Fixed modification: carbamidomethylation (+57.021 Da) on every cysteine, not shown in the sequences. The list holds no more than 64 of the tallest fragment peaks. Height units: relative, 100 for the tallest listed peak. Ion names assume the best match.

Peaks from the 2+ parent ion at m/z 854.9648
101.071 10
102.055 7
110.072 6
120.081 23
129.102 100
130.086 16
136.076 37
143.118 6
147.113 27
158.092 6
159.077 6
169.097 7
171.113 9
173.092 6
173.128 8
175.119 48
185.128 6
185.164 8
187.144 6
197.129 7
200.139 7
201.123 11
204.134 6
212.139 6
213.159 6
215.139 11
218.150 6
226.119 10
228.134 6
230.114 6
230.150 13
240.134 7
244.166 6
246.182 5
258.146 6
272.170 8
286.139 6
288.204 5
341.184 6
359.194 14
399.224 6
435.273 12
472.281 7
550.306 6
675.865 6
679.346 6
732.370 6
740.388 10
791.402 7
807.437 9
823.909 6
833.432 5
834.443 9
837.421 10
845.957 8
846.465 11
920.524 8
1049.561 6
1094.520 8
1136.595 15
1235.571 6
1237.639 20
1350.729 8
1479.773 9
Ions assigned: imm(E) at 102.06 | imm(F) at 120.08 | y1-NH3 at 158.09 | y1 at 175.12 | b2-H2O at 212.14 | b2 at 230.15 | y2 at 288.20 | b3-H2O at 341.18 | b3 at 359.19 | y3 at 435.27 | b4 at 472.28 | y4 at 550.31 | y11++ at 675.87 | y5 at 679.35 | y12++ at 740.39 | y6 at 807.44 | precursor-H2O++ at 845.96 | precursor-H2O++ isotope at 846.47 | y7 at 920.52 | y8 at 1049.56 | y9 at 1136.60 | y10 at 1237.64 | y11 at 1350.73 | y12 at 1479.77
Hits:
* TKELTSELKEN(deam)FIR: 99%
Molecular formula: C75H125N19O26; Monoisotopic mass: 1707.9043 Da; Intensity explained: 38%; Cleavages seen: 12 of 13; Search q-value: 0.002; From protein: Neutrophil gelatinase-associated lipocalin (LCN2, P80188); Organism: Homo sapiens; Order taken from the database: T1-K2

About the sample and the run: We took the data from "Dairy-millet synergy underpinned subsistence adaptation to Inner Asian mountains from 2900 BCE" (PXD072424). Species of origin: Homo sapiens. The sample: material: dental calculus; extract: EDTA demineralization, FASP tryptic digest. Digested with trypsin. Instrument used: Q Exactive HF.